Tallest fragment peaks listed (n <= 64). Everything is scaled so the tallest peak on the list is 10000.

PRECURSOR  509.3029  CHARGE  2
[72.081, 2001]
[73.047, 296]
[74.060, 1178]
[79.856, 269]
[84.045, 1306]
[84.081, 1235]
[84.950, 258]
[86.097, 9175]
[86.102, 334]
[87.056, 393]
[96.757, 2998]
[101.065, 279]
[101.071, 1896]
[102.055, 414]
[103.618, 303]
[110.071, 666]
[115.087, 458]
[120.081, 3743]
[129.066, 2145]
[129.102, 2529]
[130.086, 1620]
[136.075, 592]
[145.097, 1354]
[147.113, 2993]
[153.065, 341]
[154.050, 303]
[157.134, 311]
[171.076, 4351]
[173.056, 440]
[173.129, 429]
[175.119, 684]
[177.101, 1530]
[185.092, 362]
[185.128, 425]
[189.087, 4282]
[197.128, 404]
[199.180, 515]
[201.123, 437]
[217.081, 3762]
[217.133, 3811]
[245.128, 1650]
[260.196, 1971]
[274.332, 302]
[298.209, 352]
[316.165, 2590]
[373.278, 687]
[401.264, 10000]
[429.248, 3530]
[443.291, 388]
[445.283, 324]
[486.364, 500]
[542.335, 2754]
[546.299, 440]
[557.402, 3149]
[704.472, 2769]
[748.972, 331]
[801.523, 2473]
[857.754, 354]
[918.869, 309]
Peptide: TDPFAIIIK, probability 0.99
Chemical formula: C49H80N10O13
Bonds covered: 7 of 8
Neutral mass: 1016.591 Da
Order not shown by the fragments: T1-D2
Peak identities:
- y(7)²⁺, 401.264
- immonium L/I, 86.097
- a(2), 189.087
- int. PF-CO, 217.133
- b(2), 217.081
- immonium F, 120.081
- int. PFAI, 429.248
- y(5), 557.402
- y(1), 147.113
- y(6), 704.472
- int. PFAII, 542.335
- int. PFA, 316.165
- y(1)-H2O, 129.102
- y(7), 801.523
- y(2), 260.196
- int. PF, 245.128
- y(1)-NH3, 130.086
- immonium K-NH3, 84.081
- a(1), 74.060
- y(3), 373.278
- y(4), 486.364
- int. AI, 185.128
- int. FAII, 445.283
- int. AI-CO, 157.134

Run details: This sample is of Trichoplax sp. H2 origin. Sample conditions: material: whole animals. The proteins were cleaved with trypsin. Fragment spectra were generated by HCD and measured on Q Exactive.